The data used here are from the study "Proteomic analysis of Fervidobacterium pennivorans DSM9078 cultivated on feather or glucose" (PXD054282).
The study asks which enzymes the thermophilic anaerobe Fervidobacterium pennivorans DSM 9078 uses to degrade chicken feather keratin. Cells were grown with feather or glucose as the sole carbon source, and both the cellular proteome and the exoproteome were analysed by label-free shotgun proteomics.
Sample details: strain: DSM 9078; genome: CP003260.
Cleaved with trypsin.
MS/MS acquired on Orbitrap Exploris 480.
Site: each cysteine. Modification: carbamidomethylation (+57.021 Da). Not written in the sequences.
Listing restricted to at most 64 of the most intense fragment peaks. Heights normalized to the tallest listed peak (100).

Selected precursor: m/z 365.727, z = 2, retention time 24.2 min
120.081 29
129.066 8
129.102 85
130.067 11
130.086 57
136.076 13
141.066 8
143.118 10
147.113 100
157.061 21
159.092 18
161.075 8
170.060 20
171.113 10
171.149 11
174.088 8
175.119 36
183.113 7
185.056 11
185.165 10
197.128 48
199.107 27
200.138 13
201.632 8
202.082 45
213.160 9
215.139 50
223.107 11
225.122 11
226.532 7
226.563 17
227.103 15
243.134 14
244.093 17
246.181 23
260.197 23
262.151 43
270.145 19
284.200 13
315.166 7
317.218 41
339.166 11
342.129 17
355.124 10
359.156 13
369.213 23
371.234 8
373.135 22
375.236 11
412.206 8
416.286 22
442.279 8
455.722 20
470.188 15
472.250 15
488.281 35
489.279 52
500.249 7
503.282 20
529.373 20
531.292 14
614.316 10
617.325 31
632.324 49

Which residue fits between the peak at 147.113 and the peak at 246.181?
Subtraction gives 99.068, which matches the residue mass of valine (V) (99.068).

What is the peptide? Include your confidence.
SNLVAVK
Chance of being right: 95%
Could also be: n/a

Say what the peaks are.
147.113	y1
129.102	y1-H2O
130.086	y1-NH3
202.082	b2
317.218	y3
246.181	y2
416.286	y4
529.373	y5
185.056	b2-NH3
174.088	a2
315.166	b3

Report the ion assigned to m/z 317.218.
The peak at m/z 317.218 is assigned to y3, which represents the last 3 residues (AVK), charge 1+.

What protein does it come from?
Deacetylase, histone deacetylase/acetoin utilization protein (Ferpe_0993, H9UC59), residues 312 to 318.

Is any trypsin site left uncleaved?
Missed sites: 0.